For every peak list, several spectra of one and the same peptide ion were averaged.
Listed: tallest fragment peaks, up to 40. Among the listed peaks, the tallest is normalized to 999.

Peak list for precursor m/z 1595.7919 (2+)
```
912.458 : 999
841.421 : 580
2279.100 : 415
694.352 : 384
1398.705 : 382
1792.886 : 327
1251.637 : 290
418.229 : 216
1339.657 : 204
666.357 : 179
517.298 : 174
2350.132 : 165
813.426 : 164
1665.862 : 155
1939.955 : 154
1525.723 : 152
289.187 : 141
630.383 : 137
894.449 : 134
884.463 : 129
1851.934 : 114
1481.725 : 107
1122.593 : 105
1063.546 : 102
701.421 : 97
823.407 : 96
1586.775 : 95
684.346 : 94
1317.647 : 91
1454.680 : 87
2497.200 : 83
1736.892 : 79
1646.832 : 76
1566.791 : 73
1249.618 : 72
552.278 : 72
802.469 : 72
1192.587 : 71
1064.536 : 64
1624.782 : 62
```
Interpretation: LDGASLHFAPLEFPAVADFEC(+57.02)TTALVEAAK
Est. probability: 0.99
Other candidates: nothing close
PTMs: carbamidomethylation on C21
Elemental formula: C145H220N34O45S
Intensity explained: 93%
Cleavages seen: 20 of 29
From protein: Uridine phosphorylase (udp, P12758)
Position in protein: 116-145
Residues whose order the peaks leave open: L1-D2, G3-L6, P10-L11, P14-A15, C21-T22, A28-K30
Fragment ions: y3 = 289.187, y4 = 418.229, y5 = 517.298, y6 = 630.383, a7 = 666.357, b7 = 694.352, y7 = 701.421, y8 = 802.469, a8 = 813.426, b8-H2O = 823.407, b8 = 841.421, a9 = 884.463, b9-H2O = 894.449, b9 = 912.458, y10 = 1063.546, b20 2+ = 1064.536, b11 = 1122.593, y11 = 1192.587, b12 = 1251.637, y24 2+ = 1317.647, y12 = 1339.657, b13 = 1398.705, y13 = 1454.680, y28 2+ = 1481.725, y14 = 1525.723, b15 = 1566.791, precursor-H2O 2+ = 1586.775, y15 = 1624.782, b16 = 1665.862, b17 = 1736.892, y17 = 1792.886, b18 = 1851.934, y18 = 1939.955, y21 = 2279.100, y23 = 2497.200

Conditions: In terms of species, the sample is from Escherichia coli. Method used for fragmentation: HCD.